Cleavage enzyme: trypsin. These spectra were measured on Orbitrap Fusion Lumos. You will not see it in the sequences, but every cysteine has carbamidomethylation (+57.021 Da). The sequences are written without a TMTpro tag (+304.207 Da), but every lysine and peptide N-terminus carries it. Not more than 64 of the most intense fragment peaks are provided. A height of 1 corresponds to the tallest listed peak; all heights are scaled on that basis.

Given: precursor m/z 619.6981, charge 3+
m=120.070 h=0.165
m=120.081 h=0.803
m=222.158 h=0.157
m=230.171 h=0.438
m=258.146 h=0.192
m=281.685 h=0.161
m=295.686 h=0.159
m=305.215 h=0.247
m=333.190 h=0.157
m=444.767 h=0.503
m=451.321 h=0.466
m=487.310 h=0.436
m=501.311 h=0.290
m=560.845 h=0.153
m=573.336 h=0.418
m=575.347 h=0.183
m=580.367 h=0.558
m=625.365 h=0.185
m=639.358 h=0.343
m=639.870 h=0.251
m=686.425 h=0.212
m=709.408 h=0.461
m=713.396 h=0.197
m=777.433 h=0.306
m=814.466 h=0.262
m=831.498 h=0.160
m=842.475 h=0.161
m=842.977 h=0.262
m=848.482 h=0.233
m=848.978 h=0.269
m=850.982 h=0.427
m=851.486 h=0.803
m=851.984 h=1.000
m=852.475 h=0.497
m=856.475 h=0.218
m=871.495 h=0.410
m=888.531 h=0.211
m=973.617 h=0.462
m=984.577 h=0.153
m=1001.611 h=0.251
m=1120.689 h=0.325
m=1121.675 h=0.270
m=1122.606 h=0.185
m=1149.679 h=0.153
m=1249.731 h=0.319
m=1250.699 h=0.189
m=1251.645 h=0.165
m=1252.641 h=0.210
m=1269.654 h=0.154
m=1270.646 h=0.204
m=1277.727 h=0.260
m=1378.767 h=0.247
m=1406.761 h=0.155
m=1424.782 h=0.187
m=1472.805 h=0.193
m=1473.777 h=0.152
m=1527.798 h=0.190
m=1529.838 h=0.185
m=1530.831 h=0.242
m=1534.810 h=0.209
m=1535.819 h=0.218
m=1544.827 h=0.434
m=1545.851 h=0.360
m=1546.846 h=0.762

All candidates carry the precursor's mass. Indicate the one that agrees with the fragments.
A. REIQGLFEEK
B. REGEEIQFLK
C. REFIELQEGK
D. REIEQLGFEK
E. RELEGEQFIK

A: REIQGLFEEK.

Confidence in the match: secure, 99%
Ion assignments: immonium F = 120.08; y2+ = 580.37; b5++ = 444.77; y1+ = 451.32; a6+ = 973.62; y3+ = 709.41; b2-NH3+ = 573.34; b5-NH3+ = 871.50; b8++ = 639.36; y8-H2O+ = 1249.73; b6++ = 501.31; b4-NH3+ = 814.47; b8+ = 1277.73; b6+ = 1001.61; intact tag = 305.22; y9-H2O+ = 1378.77; y4+ = 856.48; b3-NH3+ = 686.43; b5+ = 888.53; y8-NH3+ = 1250.70; y8-H2O++ = 625.37; b4+ = 831.50; b2++ = 295.69; b9+ = 1406.76; b6-NH3+ = 984.58